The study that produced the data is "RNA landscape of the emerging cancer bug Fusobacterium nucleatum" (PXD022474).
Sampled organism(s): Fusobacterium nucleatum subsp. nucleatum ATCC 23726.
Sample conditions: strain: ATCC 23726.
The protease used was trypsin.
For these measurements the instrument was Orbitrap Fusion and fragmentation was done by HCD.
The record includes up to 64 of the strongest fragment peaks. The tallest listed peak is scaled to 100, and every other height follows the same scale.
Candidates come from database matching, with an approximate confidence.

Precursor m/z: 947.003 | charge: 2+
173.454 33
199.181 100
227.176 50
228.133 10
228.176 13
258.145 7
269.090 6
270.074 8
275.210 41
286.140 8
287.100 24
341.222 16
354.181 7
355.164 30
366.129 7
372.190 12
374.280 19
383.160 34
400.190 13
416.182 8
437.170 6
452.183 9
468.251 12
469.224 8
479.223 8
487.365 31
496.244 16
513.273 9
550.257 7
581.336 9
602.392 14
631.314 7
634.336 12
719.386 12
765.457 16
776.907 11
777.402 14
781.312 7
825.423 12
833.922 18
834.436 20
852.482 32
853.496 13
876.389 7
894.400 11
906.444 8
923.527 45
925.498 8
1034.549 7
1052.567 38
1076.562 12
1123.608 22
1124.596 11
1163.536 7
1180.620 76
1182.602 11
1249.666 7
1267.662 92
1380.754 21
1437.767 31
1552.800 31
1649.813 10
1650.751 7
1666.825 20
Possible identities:
- IINN[Deamidated]GLSGAEASYDLVKK | 0.99
Modifications: deamidation on N4
Elemental formula: C83H137N21O29
Calculated mass: 1891.9891 Da
Intensity explained: 70%
Cleavages seen: 15 of 17
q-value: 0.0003
Organism: Fusobacterium nucleatum
Measured neutral mass: 1891.991 Da
Order not fixed by the main ion series: none
Assignments:
199.181,a2
227.176,b2
258.145,internal GLS
275.210,y2
286.140,internal N[Deamidated]GL
287.100,internal NN[Deamidated]G
341.222,b3
366.129,internal SYD
374.280,y3
437.170,internal ASYD
487.365,y4
496.244,b5-17
513.273,b5
602.392,y5
634.336,y12^2+
719.386,y14^2+
765.457,y6
776.907,y15^2+
825.423,y16-17^2+
833.922,y16^2+
852.482,y7
923.527,y8
1034.549,y9-18
1052.567,y9
1123.608,y10
1180.620,y11
1249.666,y12-18
1267.662,y12
1380.754,y13
1437.767,y14
1552.800,y15
1649.813,y16-17
1666.825,y16